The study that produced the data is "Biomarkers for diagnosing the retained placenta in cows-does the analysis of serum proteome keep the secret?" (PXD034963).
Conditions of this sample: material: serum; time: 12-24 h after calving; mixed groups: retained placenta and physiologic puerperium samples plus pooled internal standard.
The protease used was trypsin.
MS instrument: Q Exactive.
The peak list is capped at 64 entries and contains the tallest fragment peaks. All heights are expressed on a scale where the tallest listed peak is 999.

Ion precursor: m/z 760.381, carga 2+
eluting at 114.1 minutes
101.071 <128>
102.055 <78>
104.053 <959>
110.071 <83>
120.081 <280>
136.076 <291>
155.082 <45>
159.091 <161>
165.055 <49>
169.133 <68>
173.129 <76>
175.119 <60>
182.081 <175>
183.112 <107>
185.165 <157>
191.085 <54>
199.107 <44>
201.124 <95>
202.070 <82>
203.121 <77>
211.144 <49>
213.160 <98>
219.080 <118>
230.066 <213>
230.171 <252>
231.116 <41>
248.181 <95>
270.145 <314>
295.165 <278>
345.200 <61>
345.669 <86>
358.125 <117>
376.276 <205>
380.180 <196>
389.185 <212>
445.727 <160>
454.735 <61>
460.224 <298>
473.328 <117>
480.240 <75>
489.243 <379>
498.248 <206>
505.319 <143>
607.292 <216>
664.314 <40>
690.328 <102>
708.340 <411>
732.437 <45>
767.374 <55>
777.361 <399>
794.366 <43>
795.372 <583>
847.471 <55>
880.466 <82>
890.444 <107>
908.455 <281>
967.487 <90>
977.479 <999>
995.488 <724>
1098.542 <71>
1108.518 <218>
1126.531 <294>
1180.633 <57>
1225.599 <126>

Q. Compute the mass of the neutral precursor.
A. Computed: 1518.747 Da. Method: (m/z − 1.00728) × 2.

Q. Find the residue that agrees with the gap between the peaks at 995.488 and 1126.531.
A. The two peaks differ by 131.043; this matches methionine (M), residue mass 131.040.

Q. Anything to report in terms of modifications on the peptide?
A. Yes, modified as follows: a TMT 6/10/11-plex tag on the N-terminus.

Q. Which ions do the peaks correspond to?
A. 182.081 y1 | 295.165 y2 | 345.200 b1 | 460.224 b2 | 607.292 b3 | 708.340 b4 | 795.372 b5 | 908.455 b6 | 995.488 b7 | 1126.531 b8 | 1225.599 b9 | 690.328 b4-H2O | 777.361 b5-H2O | 890.444 b6-H2O | 977.479 b7-H2O | 1108.518 b8-H2O | 767.374 a5 | 880.466 a6 | 967.487 a7 | 173.129 SL-CO internal | 183.112 SL-H2O internal | 185.165 VL-CO internal | 191.085 SM-CO internal | 201.124 SL internal | 203.121 MV-CO internal | 213.160 VL internal | 219.080 SM internal | 231.116 MV internal | 104.053 M immonium | 120.081 F immonium | 136.076 Y immonium | 230.171 cleaved tag

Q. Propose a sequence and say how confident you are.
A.
  (tmt)-DDFTSLSMVLY, probability 99%

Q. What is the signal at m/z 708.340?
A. Peak at m/z 708.340, assigned b4: the first 4 residues (DDFT), charge 1+.

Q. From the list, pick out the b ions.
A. b1, b2, b3, b4, b5, b6, b7, b8 and b9.

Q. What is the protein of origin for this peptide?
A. Vitamin D-binding protein (I7CT57), residues 38 to 48.